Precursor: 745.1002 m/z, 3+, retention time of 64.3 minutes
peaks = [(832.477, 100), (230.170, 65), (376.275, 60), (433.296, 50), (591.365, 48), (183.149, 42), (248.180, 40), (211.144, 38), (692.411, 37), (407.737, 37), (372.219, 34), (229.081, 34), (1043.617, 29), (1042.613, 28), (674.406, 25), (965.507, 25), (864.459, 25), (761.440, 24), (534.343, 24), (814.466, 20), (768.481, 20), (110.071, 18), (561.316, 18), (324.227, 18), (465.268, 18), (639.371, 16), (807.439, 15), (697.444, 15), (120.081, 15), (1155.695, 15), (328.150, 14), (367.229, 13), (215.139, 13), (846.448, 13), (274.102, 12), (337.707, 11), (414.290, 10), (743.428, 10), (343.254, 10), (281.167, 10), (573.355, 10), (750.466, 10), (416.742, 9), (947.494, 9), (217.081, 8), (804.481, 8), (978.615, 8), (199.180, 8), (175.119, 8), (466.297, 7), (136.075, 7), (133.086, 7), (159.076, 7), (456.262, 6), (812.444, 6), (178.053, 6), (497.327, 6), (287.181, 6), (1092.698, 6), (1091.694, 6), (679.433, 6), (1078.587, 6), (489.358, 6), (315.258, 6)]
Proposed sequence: (+229.16)-LAM(+15.99)LSAPLLITGDTGTGK(+229.16)
ID confidence: 0.99
Formula: C93[13C]8H175N21[15N]2O30S; Error: -0.8 ppm; Bond coverage: 15 of 17; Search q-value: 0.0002
Identified fragments: int(SA) at 159.08 | int(PL-CO) at 183.15 | int(PL) at 211.14 | int(IT) at 215.14 | int(DT) at 217.08 | tag ion at 230.17 | int(TGD) at 274.10 | y4-H2O²⁺ at 287.18 | a1 at 315.26 | int(PLL) at 324.23 | y5-H2O²⁺ at 337.71 | b1 at 343.25 | y1 at 376.28 | b2 at 414.29 | y2 at 433.30 | b3-CH4SO at 497.33 | y3 at 534.34 | y4-H2O at 573.36 | y4 at 591.37 | b4 at 674.41 | y5 at 692.41 | b5-CH4SO at 697.44 | b5-H2O at 743.43 | b5 at 761.44 | b6-CH4SO at 768.48 | a6 at 804.48 | y6 at 807.44 | b6-H2O at 814.47 | b6 at 832.48 | y7-H2O at 846.45 | y7 at 864.46 | y8-H2O at 947.49 | y8 at 965.51 | b8-CH4SO at 978.62 | b8 at 1042.61 | b8 iso1 at 1043.62 | y9 at 1078.59 | b9-CH4SO at 1091.69 | b9-CH4SO iso1 at 1092.70 | b9 at 1155.70

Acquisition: Cleavage enzyme: trypsin.